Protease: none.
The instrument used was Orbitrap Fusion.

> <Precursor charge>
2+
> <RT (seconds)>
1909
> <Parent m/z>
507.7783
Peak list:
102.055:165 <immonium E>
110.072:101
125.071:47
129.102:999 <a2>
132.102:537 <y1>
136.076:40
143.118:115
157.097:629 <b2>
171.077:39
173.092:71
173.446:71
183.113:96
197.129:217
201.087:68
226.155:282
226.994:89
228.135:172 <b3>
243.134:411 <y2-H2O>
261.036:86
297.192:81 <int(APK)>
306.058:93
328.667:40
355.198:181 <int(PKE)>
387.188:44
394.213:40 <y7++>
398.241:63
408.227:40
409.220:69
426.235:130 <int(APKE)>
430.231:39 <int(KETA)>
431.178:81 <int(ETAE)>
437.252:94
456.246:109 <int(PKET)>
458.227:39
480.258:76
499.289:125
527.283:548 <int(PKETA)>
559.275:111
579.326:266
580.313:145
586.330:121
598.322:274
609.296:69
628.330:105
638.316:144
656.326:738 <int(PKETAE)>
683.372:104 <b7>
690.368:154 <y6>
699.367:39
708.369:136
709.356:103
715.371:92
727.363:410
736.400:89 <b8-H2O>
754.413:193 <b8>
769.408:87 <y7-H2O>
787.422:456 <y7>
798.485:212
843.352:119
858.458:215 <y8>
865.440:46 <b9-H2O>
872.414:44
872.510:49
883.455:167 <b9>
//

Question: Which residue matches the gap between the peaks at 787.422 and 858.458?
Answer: The peaks are 71.036 apart, matching alanine (A) with residue mass 71.037.

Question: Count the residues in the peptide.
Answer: 10 residues long.

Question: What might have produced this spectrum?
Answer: GVAPKETAEL
Conf.: 0.99

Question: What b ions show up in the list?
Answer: b2, b3, b7, b8 and b9.

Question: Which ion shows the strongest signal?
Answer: The peak at m/z 129.102 is the ion a2, which here means the first 2 residues (GV), charge 1+, minus CO.

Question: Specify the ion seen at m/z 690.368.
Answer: m/z: 690.368 | Ion: y6 | Description: the last 6 residues (KETAEL), charge 1+

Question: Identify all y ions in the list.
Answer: y1, y6, y7 and y8.